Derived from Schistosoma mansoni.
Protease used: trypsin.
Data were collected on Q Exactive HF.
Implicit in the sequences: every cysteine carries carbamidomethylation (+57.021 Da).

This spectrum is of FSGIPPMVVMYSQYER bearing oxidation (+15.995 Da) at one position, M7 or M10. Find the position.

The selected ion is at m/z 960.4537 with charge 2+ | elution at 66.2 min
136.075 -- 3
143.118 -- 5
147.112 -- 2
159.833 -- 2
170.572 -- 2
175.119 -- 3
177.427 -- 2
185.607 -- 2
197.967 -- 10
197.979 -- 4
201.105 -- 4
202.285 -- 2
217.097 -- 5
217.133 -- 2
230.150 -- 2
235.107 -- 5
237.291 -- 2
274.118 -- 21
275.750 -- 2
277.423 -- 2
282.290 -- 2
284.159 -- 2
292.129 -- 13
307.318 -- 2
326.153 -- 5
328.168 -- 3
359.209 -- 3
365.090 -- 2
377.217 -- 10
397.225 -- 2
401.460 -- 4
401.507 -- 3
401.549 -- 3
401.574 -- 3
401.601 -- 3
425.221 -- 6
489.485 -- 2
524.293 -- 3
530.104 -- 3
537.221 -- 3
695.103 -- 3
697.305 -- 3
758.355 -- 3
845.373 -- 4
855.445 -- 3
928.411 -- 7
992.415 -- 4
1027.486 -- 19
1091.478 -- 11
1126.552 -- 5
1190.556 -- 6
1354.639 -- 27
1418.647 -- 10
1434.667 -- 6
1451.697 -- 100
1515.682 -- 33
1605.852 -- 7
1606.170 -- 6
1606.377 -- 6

Putting the modification on M10 matches y7 at 992.415, y8 at 1091.478 and y9 at 1190.556; putting it on M7 does not. M10 is the modified position, so the peptide reads FSGIPPMVVM(ox)YSQYER.

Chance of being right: 0.99
Peak identities: y1 (175.119), y6 (845.373), y7 (992.415), y8 (1091.478), y9 (1190.556), y11 (1418.647), y12 (1515.682), y12 2+ (758.355), b2 (235.107), b3 (292.129), y7-CH4SO (928.411), y8-CH4SO (1027.486), y9-CH4SO (1126.552), y11-CH4SO (1354.639), y12-CH4SO (1451.697), b2-H2O (217.097), b3-H2O (274.118), internal PPM (326.153), internal PMV (328.168), internal PPMV (425.221), internal PPMVV (524.293), Y immonium (136.075)